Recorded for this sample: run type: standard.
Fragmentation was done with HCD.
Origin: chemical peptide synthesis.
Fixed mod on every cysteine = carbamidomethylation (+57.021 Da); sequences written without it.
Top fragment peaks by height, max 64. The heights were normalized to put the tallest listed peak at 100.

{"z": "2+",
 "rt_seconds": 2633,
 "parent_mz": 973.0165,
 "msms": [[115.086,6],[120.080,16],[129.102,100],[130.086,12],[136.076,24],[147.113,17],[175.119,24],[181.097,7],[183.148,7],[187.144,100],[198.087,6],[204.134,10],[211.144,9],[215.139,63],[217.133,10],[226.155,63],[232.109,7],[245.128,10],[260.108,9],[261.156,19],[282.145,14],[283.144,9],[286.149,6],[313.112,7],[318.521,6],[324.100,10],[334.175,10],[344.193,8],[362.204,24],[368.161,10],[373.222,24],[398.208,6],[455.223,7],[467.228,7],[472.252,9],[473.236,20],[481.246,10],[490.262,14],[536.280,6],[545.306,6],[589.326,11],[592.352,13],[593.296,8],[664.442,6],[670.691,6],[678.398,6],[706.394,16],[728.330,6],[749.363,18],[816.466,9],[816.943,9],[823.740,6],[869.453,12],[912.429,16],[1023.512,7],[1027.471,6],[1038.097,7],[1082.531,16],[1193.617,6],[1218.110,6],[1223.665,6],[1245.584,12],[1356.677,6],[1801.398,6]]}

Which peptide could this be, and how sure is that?
TLLPKFYGLYCVQTGGK
Match probability: 99%

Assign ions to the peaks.
120.08,immonium F
129.10,y1-H2O
130.09,y1-NH3
136.08,immonium Y
147.11,y1
183.15,int LP-CO
187.14,a2
204.13,y2
211.14,int LP
215.14,b2
226.16,int PK
232.11,int CV-CO
260.11,int CV
261.16,y3
324.10,int YC
334.18,int YGL
344.19,y4-H2O
362.20,y4
368.16,int FYG
373.22,int PKF
472.25,y5-H2O
473.24,y5-NH3
481.25,int FYGL
490.26,y5
589.33,y6
706.39,int PKFYGL
749.36,y7
912.43,y8
1082.53,y10
1245.58,y11

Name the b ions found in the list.
b2.